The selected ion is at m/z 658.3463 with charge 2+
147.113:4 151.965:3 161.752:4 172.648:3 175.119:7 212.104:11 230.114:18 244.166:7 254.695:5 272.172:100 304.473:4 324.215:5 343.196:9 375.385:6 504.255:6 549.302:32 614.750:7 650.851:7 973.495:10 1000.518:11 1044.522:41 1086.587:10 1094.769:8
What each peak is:
y1 +R	175.119
y2 +P	272.172
y8	973.495
y9 +I	1086.587
b2 +TQ	230.114
b3 +I	343.196
b9	1044.522
b2-H2O	212.104
Matches: {"TQIEELSKDPR": 0.90}
Chemical formula: C55H94N16O21; Monoisotopic mass: 1314.6779 Da; Precursor error: +0.1 ppm; Explained intensity: 64%; Bonds covered: 4 of 10; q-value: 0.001; Stretches of unproven order: T1-Q2, E4-D9

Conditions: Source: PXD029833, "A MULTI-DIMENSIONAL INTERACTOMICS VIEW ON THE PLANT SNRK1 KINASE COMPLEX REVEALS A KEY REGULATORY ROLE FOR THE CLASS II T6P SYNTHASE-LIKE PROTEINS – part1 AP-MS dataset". Taxonomy: Arabidopsis thaliana. GSrhino tag affinity purification on IgG magnetic beads from total protein extracts (some with DSP cross-linking or digitonin, or TAP), on-bead or in-solution Trypsin/Lys-C digestion, label-free LC-MS/MS on LTQ Orbitrap Velos or Q Exactive. Proteins were digested with trypsin.